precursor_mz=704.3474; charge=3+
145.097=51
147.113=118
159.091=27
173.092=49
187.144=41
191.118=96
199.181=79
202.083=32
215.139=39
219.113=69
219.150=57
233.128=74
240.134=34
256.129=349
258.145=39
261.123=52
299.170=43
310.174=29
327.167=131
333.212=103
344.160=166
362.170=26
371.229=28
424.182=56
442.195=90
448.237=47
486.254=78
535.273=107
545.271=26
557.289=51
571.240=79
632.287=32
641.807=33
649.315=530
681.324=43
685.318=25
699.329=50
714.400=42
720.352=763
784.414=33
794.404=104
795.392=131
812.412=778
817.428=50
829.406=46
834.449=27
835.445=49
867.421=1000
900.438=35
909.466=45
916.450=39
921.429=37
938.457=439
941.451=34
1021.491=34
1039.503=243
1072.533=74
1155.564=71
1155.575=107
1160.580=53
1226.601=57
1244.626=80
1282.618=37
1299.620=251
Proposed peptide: (fo)-INADEKLPYTAFANSDSVK, probable
Mods: formylation on the N-terminus; Monoisotopic mass: 2110.0219 Da; Error: -0.7 ppm; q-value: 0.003; Measured neutral mass: 2110.020 Da; Residues the ladder does not order: I1-N2, S17-V18
Annotation:
145.097=51 internal TA-CO
147.113=118 y1
159.091=27 unknown
173.092=49 internal TA
187.144=41 unknown
191.118=96 internal AF-CO
199.181=79 unknown
202.083=32 internal NS
215.139=39 unknown
219.113=69 internal AF
219.150=57 unknown
233.128=74 internal PY-CO
240.134=34 internal EK-H2O
256.129=349 b2
258.145=39 internal EK
261.123=52 internal PY
299.170=43 a3
310.174=29 unknown
327.167=131 b3
333.212=103 y3
344.160=166 internal PYT-H2O
362.170=26 internal PYT
371.229=28 internal EKL
424.182=56 b4-H2O
442.195=90 b4
448.237=47 y4
486.254=78 internal DEKL
535.273=107 y5
545.271=26 unknown
557.289=51 unknown
571.240=79 b5
632.287=32 y6-NH3
641.807=33 y12-NH3++
649.315=530 y6
681.324=43 b6-H2O
685.318=25 unknown
699.329=50 b6
714.400=42 unknown
720.352=763 y7
784.414=33 unknown
794.404=104 b7-H2O
795.392=131 b7-NH3
812.412=778 b7
817.428=50 unknown
829.406=46 unknown
834.449=27 unknown
835.445=49 unknown
867.421=1000 y8
900.438=35 unknown
909.466=45 b8
916.450=39 unknown
921.429=37 y9-NH3
938.457=439 y9
941.451=34 unknown
1021.491=34 y10-H2O
1039.503=243 y10
1072.533=74 b9
1155.564=71 b10-H2O
1155.575=107 unknown
1160.580=53 unknown
1226.601=57 b11-H2O
1244.626=80 b11
1282.618=37 unknown
1299.620=251 y12

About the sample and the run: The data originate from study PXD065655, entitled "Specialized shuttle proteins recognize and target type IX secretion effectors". The sample under study is from Flavobacterium johnsoniae. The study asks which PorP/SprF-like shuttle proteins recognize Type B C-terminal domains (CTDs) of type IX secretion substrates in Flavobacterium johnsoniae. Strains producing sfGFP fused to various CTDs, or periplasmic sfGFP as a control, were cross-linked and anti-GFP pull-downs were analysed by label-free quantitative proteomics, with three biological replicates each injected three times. Sample details: strain: CJ1827 (streptomycin-resistant derivative of ATCC 17061); material: cell lysate; medium: Casitone Yeast Extract (CYE); extract: anti-GFP co-immunoprecipitation after DSSO cross-linking. enzyme=trypsin. Instrument: Q Exactive Plus. Note that fragments of known charge are reported as if singly charged.